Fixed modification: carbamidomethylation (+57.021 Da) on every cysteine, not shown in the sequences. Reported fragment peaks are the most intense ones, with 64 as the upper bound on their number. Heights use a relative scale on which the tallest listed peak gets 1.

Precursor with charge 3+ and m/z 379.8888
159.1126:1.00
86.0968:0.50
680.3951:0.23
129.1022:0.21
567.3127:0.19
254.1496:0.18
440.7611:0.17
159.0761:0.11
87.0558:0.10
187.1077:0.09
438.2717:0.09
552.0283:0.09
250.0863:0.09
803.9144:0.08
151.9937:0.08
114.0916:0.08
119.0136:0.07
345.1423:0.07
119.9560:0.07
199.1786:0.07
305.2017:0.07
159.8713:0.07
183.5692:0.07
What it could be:
- SVASLIEKYK - 99%
Formula: C52H88N12O16; Calculated mass: 1136.6441 Da; Bond coverage: 5 of 9; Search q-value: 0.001; Stretches of unproven order: S1-V2, S4-L5, K8-K10
Peak labels:
* 86.0968 = imm L/I
* 129.1022 = y1-H2O+
* 159.0761 = AS internal
* 159.1126 = a2+
* 187.1077 = b2+
* 438.2717 = y3+
* 440.7611 = y7++
* 567.3127 = y4+
* 680.3951 = y5+

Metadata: Organisms in this study: Leishmania tarentolae and Trypanosoma cruzi cruzi. The protease here was trypsin. The peptides were measured on Q Exactive.